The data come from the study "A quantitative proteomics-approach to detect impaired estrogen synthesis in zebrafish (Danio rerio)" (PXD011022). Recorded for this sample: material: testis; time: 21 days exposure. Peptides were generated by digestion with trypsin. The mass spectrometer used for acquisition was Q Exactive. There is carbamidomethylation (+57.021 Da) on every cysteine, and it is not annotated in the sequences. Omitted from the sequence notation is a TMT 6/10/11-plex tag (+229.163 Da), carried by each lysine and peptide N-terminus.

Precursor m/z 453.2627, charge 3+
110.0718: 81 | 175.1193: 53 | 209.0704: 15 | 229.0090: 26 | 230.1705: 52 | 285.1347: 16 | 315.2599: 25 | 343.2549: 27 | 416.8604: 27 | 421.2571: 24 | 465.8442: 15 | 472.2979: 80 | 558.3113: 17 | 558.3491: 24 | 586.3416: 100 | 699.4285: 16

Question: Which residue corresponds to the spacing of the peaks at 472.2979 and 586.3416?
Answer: The residue matching the gap of 114.0437 is asparagine (N), residue mass 114.0429.

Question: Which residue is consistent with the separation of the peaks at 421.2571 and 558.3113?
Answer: Here the gap is 137.0542, a match for histidine (H) with its residue mass of 137.0589.

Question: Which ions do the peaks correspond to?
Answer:
mz,ion
175.1193,y1 +R
421.2571,y3 +FV
558.3113,y4 +H
343.2549,b1 +L
472.2979,b2 +E
586.3416,b3 +N
699.4285,b4 +I
315.2599,a1
558.3491,a3
285.1347,int(HF)
110.0718,immonium H
230.1705,whole tag

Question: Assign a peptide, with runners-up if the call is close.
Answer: LENITHFVR (prob. 0.99)

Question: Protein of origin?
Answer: Calponin 1, basic, smooth muscle, a isoform X1 (cnn1a, A0AC58JCE3), residues 146 to 154.

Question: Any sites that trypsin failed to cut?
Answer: No missed sites.

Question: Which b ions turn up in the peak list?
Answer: b1, b2, b3 and b4.

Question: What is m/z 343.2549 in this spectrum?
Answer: The ion b1 accounts for m/z 343.2549: the first residue (L), charge 1+.